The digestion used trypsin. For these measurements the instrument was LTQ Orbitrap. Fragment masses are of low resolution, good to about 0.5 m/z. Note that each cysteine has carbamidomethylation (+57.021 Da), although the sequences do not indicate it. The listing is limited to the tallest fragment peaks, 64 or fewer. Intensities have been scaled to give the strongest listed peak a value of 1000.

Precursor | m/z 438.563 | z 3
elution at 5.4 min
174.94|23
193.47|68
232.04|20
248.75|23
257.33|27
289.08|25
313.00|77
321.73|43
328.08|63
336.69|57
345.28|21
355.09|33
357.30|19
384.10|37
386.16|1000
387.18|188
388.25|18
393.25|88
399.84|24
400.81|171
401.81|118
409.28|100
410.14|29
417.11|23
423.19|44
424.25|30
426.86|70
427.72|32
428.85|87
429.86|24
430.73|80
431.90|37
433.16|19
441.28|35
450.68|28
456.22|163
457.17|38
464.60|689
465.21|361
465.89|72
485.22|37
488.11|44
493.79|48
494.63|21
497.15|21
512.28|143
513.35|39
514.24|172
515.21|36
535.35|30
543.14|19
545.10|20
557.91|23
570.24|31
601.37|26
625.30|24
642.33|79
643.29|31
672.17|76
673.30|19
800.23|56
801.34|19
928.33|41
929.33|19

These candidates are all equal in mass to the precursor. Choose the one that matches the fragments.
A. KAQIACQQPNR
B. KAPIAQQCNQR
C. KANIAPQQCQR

A fits best.

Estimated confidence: firm, 99%
Peaks accounted for: 289.08: y2+, 321.73: y5++, 336.69: b6++, 386.16: y3+, 387.18: y3+ 13C, 393.25: y6-NH3++, 400.81: b7++, 423.19: b4-H2O+, 428.85: y7-NH3++, 441.28: b4+, 456.22: b8-NH3++ or b8-H2O++, 464.60: b8++, 493.79: y8++, 497.15: y4-NH3+, 512.28: b5+, 514.24: y4+, 515.21: y4+ 13C, 557.91: y9++, 570.24: b10++, 642.33: y5+, 643.29: y5+ 13C, 928.33: b8+, 929.33: b8+ 13C